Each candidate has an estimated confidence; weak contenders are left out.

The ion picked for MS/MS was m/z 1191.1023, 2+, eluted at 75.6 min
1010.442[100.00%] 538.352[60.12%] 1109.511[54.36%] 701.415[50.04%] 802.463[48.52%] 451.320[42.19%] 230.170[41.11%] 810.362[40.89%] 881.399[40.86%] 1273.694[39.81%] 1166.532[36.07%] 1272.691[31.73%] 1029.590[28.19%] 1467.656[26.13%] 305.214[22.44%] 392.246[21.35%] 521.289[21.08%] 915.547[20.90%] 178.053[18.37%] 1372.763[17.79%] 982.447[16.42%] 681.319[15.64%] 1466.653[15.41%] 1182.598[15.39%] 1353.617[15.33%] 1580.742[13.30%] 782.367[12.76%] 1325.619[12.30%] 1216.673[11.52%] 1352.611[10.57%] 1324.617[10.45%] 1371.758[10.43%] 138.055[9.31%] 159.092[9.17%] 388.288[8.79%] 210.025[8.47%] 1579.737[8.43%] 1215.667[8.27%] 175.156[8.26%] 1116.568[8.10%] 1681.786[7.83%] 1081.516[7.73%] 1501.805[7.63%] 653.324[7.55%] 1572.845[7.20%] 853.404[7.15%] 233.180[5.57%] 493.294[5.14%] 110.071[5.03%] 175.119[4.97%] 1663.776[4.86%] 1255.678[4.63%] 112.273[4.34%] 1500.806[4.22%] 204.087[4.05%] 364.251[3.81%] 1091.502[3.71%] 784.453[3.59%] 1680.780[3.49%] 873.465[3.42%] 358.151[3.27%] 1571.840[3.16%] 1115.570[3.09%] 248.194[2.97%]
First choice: [+304.2071]-SEC[+57.0215]EAEVGWNLTYSK[+304.2071] - 99%
PTMs: a TMTpro tag on the N-terminus, carbamidomethylation on C3 and a TMTpro tag on K15 | Precursor mass error: +1.4 ppm | Bond coverage: 14 of 14 | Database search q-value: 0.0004 | Protein: START domain-containing protein 10 (Stard10, Q9JMD3) | Organism: Mus musculus | Residues the ladder does not order: none
Assigned peaks:
m/z 1010.442: b_6
m/z 538.352: y_2
m/z 1109.511: b_7
m/z 701.415: y_3
m/z 802.463: y_4
m/z 451.320: y_1
m/z 810.362: b_4
m/z 881.399: b_5
m/z 1273.694: y_8 M+1
m/z 1166.532: b_8
m/z 1272.691: y_8
m/z 1029.590: y_6
m/z 1467.656: b_10 M+1
m/z 305.214: tag ion
m/z 392.246: b_1
m/z 521.289: b_2
m/z 915.547: y_5
m/z 982.447: a_6
m/z 681.319: b_3
m/z 1466.653: b_10
m/z 1182.598: precursor-17^2
m/z 1353.617: b_9 M+1
m/z 1580.742: b_11 M+1
m/z 782.367: a_4
m/z 1325.619: a_9 M+1
m/z 1216.673: y_7 M+1
m/z 1352.611: b_9
m/z 1324.617: a_9
m/z 1371.758: y_9
m/z 159.092: W immonium
m/z 1579.737: b_11
m/z 1215.667: y_7
m/z 1081.516: a_7
m/z 1501.805: y_10 M+1
m/z 653.324: a_3
m/z 853.404: a_5
m/z 493.294: a_2
m/z 1500.806: y_10
m/z 364.251: a_1
m/z 1091.502: b_7-18
m/z 784.453: y_4-18
m/z 1680.780: b_12
m/z 358.151: internal-GWN
m/z 1571.840: y_11

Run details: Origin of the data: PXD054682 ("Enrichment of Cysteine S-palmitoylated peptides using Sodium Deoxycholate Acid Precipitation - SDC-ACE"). The study covers Acyrthosiphon pisum and Mus musculus. The sample: material: tissue membrane protein fraction (pooled TMT mix of six tissues); tmt channels: kidney, heart, brain, liver, brown adipose tissue, white adipose tissue (2 replicates each), tissue mixture; extract: SDC-ACE enriched de-palmitoylated peptides; method: TMTpro labelling, high pH RP fractionation, Orbitrap Exploris 480, HCD; fraction: high pH fraction 04. Protein digestion was performed with trypsin. Fragmentation: HCD.